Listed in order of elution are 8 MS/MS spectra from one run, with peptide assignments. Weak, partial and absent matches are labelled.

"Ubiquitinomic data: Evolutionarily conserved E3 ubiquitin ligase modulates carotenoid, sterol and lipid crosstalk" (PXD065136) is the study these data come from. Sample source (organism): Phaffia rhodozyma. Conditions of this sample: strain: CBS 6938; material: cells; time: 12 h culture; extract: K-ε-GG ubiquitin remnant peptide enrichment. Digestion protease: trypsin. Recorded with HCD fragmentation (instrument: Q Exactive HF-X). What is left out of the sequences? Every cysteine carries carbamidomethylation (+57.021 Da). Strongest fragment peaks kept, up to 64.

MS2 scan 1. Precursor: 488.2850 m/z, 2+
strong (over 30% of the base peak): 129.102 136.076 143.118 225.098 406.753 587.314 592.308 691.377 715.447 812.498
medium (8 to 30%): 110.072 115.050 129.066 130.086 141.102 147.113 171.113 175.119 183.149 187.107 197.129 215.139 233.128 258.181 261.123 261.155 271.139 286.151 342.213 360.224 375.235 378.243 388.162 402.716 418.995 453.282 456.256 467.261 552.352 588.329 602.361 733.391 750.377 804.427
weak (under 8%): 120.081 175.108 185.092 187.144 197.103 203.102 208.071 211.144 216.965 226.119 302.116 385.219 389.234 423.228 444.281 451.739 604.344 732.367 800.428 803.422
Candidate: YPLK(gg)VNK 99%
Neutral mass: 974.555 Da
Order taken from the database: none
Ion assignments:
  129.102 y1-H2O
  130.086 y1-NH3
  136.076 imm. Y
  147.113 y1
  233.128 a2
  261.123 b2
  261.155 y2
  342.213 y3-H2O
  360.224 y3
  406.753 y6++
  453.282 int PLK(gg)
  456.256 int K(gg)VN
  552.352 int PLK(gg)V
  602.361 y4
  715.447 y5
  812.498 y6

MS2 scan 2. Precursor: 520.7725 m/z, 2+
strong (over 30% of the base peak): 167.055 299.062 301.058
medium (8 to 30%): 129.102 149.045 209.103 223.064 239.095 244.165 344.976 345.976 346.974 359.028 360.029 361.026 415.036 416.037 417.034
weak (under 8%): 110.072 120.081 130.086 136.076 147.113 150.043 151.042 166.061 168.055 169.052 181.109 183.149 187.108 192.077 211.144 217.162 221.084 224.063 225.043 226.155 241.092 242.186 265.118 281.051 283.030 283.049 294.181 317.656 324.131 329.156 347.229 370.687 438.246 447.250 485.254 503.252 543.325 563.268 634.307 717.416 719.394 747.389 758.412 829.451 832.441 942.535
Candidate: AHDALADSLK 90%
Neutral mass: 1039.530 Da
Order taken from the database: A4-D7, S8-L9
Ion assignments:
  110.072 imm. H
  129.102 y1-H2O
  130.086 y1-NH3
  147.113 y1
  181.109 a2
  209.103 b2
  242.186 y2-H2O
  324.131 b3
  347.229 y3
  485.254 y9++
  717.416 y7
  832.441 y8

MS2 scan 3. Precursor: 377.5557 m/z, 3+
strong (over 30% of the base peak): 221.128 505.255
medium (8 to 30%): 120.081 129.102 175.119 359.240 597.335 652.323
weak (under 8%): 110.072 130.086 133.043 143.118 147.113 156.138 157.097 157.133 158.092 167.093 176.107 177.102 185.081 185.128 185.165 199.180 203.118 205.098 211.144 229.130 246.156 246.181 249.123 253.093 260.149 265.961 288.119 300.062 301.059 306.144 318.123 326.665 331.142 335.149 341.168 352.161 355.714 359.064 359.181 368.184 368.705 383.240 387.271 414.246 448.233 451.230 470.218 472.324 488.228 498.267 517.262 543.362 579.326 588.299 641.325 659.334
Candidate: TKSEAAALLAR 90%
Neutral mass: 1129.645 Da
Order taken from the database: T1-A5
Ion assignments:
  158.092 y1-NH3
  175.119 y1
  229.130 y2-NH3
  246.156 y2
  359.240 y3
  472.324 y4
  517.262 b5
  543.362 y5
  588.299 b6
  641.325 b7-H2O
  659.334 b7

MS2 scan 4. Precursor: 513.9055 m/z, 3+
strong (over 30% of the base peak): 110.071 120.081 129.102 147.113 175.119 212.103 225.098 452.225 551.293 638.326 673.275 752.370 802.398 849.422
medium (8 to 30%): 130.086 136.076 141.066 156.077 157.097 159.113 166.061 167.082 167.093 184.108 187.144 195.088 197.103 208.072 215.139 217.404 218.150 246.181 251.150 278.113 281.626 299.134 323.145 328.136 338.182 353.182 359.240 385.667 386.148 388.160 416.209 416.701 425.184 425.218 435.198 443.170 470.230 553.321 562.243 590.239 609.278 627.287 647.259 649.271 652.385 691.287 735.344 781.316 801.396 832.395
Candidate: TM(ox)HGFTPNSVNYR 99%
Neutral mass: 1538.695 Da
Order taken from the database: T1-H3
Ion assignments:
  110.071 imm. H
  120.081 imm. F
  136.076 imm. Y
  167.093 int HG-CO
  175.119 y1
  184.108 int PN-CO
  195.088 int HG
  212.103 int PN
  278.113 int NY
  299.134 int PNS
  338.182 y2
  385.667 b7-H2O++
  386.148 b3
  416.209 y7-H2O++
  416.701 y7-NH3++
  425.218 y7++
  435.198 y3-NH3
  443.170 b4
  452.225 y3
  551.293 y4
  562.243 a5
  590.239 b5
  627.287 b6-CH4SO
  638.326 y5
  673.275 b6-H2O
  691.287 b6
  735.344 y6-NH3
  752.370 y6
  832.395 y7-NH3
  849.422 y7

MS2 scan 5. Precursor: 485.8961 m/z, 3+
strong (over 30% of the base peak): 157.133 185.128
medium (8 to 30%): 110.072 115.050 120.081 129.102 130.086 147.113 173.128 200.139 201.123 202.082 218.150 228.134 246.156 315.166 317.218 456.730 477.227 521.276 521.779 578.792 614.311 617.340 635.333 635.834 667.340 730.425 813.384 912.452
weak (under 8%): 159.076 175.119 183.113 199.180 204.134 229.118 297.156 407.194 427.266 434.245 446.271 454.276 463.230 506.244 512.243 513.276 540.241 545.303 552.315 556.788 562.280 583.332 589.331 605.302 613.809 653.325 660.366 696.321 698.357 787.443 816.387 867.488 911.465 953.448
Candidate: DADEAFFAAK(gg)EK 90%
Neutral mass: 1454.666 Da
Order taken from the database: D1-E4, A5-F7, A9-E11
Ion assignments:
  120.081 imm. F
  129.102 y1-H2O
  130.086 y1-NH3
  147.113 y1
  159.076 a2
  513.276 y8++
  589.331 y4
  660.366 y5
Likely also present: ALLDSSHLYHVAK [z=3] - b2 185.128, y2 218.150, y3 317.218, y4 454.276, y5 617.340, y6 730.425, y7 867.488

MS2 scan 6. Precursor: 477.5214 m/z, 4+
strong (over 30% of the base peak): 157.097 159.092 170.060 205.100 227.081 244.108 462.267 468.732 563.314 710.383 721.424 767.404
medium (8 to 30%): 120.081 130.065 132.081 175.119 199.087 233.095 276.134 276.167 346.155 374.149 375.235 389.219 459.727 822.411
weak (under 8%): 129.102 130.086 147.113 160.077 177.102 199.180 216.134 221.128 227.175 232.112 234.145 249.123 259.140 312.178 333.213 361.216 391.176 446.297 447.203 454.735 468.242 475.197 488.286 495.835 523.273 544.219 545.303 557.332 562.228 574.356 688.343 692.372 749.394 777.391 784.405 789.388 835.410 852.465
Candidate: LILPGELSKHAISEGTK(gg) 50% / LILPGELSK(gg)HAISEGTK 10%
Neutral mass: 1906.056 Da
Ion assignments for the first candidate:
  199.180 a2
  227.175 b2
  523.273 y14+++
  784.405 y14++
Likely also present: WGFTSVTR [z=2] - y1 175.119, b2 244.108, y2 276.167, y3 375.235, b3 391.176, y4 462.267, y5 563.314, y6 710.383, y7 767.404

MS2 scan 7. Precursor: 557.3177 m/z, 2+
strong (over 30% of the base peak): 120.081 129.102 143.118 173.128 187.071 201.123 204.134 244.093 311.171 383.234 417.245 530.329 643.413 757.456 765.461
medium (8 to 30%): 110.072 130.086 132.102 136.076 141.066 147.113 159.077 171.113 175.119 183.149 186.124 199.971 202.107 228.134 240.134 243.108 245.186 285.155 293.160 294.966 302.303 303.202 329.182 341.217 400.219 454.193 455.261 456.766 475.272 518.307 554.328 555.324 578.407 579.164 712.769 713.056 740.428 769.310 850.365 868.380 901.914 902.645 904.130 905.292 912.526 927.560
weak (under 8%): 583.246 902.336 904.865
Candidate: ADGINLINVGK 99%
Neutral mass: 1112.621 Da
Order taken from the database: A1-D2
Ion assignments:
  129.102 y1-H2O
  130.086 y1-NH3
  147.113 y1
  159.077 a2
  186.124 y2-H2O
  187.071 b2
  204.134 y2
  244.093 b3
  285.155 int GIN
  303.202 y3
  341.217 int INL
  400.219 y4-NH3
  417.245 y4
  454.193 b5-NH3
  455.261 int NLIN
  530.329 y5
  643.413 y6
  740.428 y7-NH3
  757.456 y7
  927.560 y9

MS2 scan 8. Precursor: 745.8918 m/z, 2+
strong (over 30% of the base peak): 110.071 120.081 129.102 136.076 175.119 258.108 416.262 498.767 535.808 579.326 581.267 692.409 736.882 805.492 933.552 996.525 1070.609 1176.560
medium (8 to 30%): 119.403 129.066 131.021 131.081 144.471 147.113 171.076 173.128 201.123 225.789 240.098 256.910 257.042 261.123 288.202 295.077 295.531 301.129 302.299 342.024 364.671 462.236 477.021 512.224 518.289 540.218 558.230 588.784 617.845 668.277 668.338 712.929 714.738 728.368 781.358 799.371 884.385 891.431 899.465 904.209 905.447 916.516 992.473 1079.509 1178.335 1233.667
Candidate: EQYHQLLYGALR 99%
Neutral mass: 1489.769 Da
Order taken from the database: E1-Q2, G9-A10
Ion assignments:
  110.071 imm. H
  129.066 int GA
  136.076 imm. Y
  175.119 y1
  240.098 b2-H2O
  258.108 b2
  288.202 y2
  301.129 int YH
  416.262 y4
  535.808 y9++
  540.218 b4-H2O
  558.230 b4
  579.326 y5
  668.277 b5-H2O
  692.409 y6
  736.882 precursor-H2O++
  781.358 b6-H2O
  799.371 b6
  805.492 y7
  933.552 y8
  1070.609 y9
  1233.667 y10